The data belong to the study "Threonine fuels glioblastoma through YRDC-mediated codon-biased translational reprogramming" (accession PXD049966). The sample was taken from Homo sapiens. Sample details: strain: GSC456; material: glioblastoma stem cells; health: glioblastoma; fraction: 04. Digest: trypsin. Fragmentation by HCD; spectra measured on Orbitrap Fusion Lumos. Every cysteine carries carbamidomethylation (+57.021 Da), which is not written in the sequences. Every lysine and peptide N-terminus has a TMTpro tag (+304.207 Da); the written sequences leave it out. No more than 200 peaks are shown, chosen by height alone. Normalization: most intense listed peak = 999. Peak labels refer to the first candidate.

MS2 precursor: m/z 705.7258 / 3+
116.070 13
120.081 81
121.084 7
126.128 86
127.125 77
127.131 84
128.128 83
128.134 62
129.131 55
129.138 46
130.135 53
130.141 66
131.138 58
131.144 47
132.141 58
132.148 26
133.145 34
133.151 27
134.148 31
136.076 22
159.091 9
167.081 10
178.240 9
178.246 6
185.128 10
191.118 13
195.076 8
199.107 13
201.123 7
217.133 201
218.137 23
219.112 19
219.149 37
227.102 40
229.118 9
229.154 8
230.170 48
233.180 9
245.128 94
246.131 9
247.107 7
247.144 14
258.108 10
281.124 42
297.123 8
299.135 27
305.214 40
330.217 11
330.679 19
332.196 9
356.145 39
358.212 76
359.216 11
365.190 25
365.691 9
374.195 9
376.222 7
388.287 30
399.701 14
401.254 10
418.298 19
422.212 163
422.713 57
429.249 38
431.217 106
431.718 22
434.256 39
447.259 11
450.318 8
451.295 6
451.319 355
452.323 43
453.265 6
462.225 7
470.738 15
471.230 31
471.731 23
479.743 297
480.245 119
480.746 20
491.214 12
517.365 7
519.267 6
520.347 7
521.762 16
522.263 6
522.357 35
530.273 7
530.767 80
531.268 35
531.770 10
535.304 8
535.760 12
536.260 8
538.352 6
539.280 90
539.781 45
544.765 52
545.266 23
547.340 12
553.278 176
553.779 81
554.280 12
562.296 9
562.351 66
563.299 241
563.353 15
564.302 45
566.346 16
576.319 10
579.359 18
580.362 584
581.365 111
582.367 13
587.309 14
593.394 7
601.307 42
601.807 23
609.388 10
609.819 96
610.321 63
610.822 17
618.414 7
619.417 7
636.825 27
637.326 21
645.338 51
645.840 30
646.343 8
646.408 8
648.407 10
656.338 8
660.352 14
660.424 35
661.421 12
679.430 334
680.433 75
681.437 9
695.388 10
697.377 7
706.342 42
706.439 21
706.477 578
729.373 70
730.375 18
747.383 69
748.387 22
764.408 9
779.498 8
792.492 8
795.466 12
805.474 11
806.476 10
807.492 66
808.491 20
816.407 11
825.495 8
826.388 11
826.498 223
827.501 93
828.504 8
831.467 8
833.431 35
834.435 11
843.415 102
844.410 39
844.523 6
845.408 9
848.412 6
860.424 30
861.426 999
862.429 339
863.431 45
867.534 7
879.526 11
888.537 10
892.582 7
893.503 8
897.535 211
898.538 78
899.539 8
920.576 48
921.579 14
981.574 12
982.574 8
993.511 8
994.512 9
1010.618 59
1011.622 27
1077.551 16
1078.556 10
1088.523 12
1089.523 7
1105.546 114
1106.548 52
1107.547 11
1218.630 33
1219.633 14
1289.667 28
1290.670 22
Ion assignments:
y(1) 451.319
y(2) 580.362
y(3) 679.430
y(4) 826.498
y(5) 897.535
y(6) 1010.618
b(1) 434.256
b(2) 563.299
b(3) 660.352
b(4) 747.383
b(5) 861.426
b(7) 1105.546
b(8) 1218.630
b(9) 1289.667
y(2)-H2O 562.351
y(3)-H2O 661.421
y(4)-H2O 808.491
y(5)-H2O 879.526
b(4)-H2O 729.373
b(5)-H2O 843.415
b(7)-NH3 1088.523
a(2) 535.304
a(5) 833.431
a(7) 1077.551
int. LA 185.128
int. AF-CO 191.118
int. EP-CO 199.107
int. VE-CO 201.123
int. PF-CO 217.133
int. AF 219.112
int. FV-CO 219.149
int. EP 227.102
int. VE 229.118
int. PF 245.128
int. FV 247.144
int. PSN-H2O 281.124
int. PSN 299.135
int. FLA 332.196
int. PFL 358.212
int. PFLA 429.249
int. PFLAF 576.319
int. PSNPFL 656.338
imm(F) 120.081
cleaved tag 305.214
tag reporter 126.128
tag reporter 127.125
tag reporter 127.131
tag reporter 128.128
tag reporter 128.134
tag reporter 129.131
tag reporter 129.138
tag reporter 130.135
tag reporter 130.141
tag reporter 131.138
tag reporter 131.144
tag reporter 132.141
tag reporter 132.148
tag reporter 133.145
tag reporter 133.151
tag reporter 134.148
imm(F) isotope 121.084
int. PF-CO isotope 218.137
int. PF isotope 246.131
int. PFL isotope 359.216
y(1) isotope 452.323
y(2)-H2O isotope 563.353
b(2) isotope 564.302
y(2) isotope 581.365
y(2) 2nd isotope 582.367
y(3) isotope 680.433
y(3) 2nd isotope 681.437
b(4)-H2O isotope 730.375
b(4) isotope 748.387
y(4) isotope 827.501
y(4) 2nd isotope 828.504
a(5) isotope 834.435
b(5) isotope 862.429
b(5) 2nd isotope 863.431
y(5) isotope 898.538
y(5) 2nd isotope 899.539
y(6) isotope 1011.622
a(7) isotope 1078.556
b(7)-NH3 isotope 1089.523
b(7) isotope 1106.548
b(7) 2nd isotope 1107.547
b(8) isotope 1219.633
b(9) isotope 1290.670
Leading candidate: EEPSNPFLAFVEK
Conf.: 0.99
PTMs: only the fixed ones; Formula: C86[13C]14H153N17[15N]4O28; Theoretical neutral mass: 2114.1545 Da; Error: +0.5 ppm; Share of listed intensity explained: 65%; Backbone bonds with an ion: 11 of 12; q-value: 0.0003; Source protein: Lysine-specific demethylase 3B (KDM3B, Q7LBC6); Protein's organism: Homo sapiens; Precursor neutral mass: 2114.156 Da